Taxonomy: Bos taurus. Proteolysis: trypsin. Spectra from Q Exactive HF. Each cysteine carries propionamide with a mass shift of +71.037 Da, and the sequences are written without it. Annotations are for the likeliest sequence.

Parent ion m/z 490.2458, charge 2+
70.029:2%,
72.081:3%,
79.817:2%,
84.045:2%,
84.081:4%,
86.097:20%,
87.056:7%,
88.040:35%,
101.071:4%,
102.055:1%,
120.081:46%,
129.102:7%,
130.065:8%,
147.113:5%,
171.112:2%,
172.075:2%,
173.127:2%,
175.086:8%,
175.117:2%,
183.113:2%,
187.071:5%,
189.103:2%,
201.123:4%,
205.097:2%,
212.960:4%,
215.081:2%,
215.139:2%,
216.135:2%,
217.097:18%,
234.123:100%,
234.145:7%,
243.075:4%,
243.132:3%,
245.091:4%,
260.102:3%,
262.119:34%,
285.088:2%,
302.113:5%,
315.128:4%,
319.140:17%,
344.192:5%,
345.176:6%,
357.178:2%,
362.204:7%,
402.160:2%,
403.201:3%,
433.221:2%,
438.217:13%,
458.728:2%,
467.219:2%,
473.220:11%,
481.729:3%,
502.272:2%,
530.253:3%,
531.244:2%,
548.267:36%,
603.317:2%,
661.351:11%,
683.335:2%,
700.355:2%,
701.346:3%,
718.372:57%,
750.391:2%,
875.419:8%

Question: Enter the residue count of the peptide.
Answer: The peptide has 9 residues.

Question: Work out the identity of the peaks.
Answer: imm E-H2O = 84.045 | imm K-NH3 = 84.081 | imm L/I = 86.097 | a1 = 87.056 | imm Q = 101.071 | imm E = 102.055 | imm F = 120.081 | y1-H2O = 129.102 | y1 = 147.113 | int(GL) = 171.112 | int(GE) = 187.071 | int(FG) = 205.097 | y2-H2O = 216.135 | a2 = 234.123 | y2 = 234.145 | b2-NH3 = 245.091 | b2 = 262.119 | b3-NH3 = 302.113 | int(GEQ) = 315.128 | b3 = 319.140 | y3-H2O = 344.192 | y3-NH3 = 345.176 | int(GLGE) = 357.178 | y3 = 362.204 | int(GEQS) = 402.160 | y8^2 = 433.221 | precursor-NH3^2 = 481.729 | y5-H2O = 530.253 | y5-NH3 = 531.244 | y5 = 548.267 | y6 = 661.351 | y7-H2O = 700.355 | y7-NH3 = 701.346 | y7 = 718.372

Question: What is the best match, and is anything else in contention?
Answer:
1. NFGLGEQSK | 0.99